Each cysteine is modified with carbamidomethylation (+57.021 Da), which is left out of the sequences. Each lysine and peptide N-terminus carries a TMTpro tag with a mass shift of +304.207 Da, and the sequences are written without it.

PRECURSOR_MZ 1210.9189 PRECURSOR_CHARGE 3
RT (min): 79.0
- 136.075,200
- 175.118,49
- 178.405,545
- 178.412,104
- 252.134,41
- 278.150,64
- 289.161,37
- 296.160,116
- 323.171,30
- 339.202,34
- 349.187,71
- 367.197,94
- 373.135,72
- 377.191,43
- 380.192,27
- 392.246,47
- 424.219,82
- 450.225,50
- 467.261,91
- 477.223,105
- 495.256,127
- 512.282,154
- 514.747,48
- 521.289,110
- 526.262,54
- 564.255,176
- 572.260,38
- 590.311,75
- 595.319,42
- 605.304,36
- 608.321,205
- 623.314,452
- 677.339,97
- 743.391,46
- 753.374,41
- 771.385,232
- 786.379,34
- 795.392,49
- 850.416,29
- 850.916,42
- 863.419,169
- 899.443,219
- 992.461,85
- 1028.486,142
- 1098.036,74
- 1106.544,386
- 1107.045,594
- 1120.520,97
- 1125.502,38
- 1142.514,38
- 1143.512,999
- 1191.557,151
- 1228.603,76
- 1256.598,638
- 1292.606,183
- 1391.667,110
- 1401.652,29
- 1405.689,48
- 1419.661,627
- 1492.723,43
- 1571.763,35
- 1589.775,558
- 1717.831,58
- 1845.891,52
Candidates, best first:
* SESYQEDIYPPTAGAQPSLTAQEWLSGMNR - 0.99
Calculated mass: 3629.7269 Da
Cleavages seen: 24 of 29
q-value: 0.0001
Annotation:
| m/z | ion |
|---|---|
| 1143.51 | b7 |
| 1256.60 | b8 |
| 1419.66 | b9 |
| 1107.05 | y21(2+) M+1 |
| 1589.78 | y14 |
| 1106.54 | y21(2+) |
| 771.39 | b4 |
| 899.44 | b5 |
| 608.32 | b3 |
| 136.08 | immonium Y |
| 1292.61 | y11 |
| 564.26 | y5 |
| 863.42 | y7 |
| 1191.56 | y10 |
| 1028.49 | b6 |
| 495.26 | PPTAGA internal |
| 296.16 | PPT internal |
| 521.29 | b2 |
| 1391.67 | a9 |
| 477.22 | y4 |
| 1120.52 | y9 |
| 677.34 | y6 |
| 367.20 | PPTA internal |
| 992.46 | y8 |
| 424.22 | PPTAG internal |
| 1228.60 | a8 |
| 590.31 | b3-H2O |
| 1098.04 | y21-NH3(2+) |
| 373.14 | QED internal |
| 278.15 | PPT-H2O internal |
| 1717.83 | y15 |
| 526.26 | PTAGAQ internal |
| 1845.89 | y17 |
| 795.39 | y14(2+) |
| 175.12 | y1 |
| 1405.69 | y12 |
| 392.25 | b1 |
| 743.39 | a4 |
| 1492.72 | y13 |
| 850.92 | y15-H2O(2+) M+1 |
| 753.37 | b4-H2O |
| 1125.50 | b7-H2O |
| 289.16 | y2 |
| 1571.76 | y14-H2O |
| 786.38 | y14-H2O(2+) |
| 850.42 | y15-H2O(2+) |
| 1401.65 | b9-H2O |

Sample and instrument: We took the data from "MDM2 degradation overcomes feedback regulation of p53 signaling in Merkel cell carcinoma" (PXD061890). Sample: Homo sapiens. Enzyme: trypsin. Mass spectrometer: Orbitrap Fusion Lumos. Fragmentation method: HCD.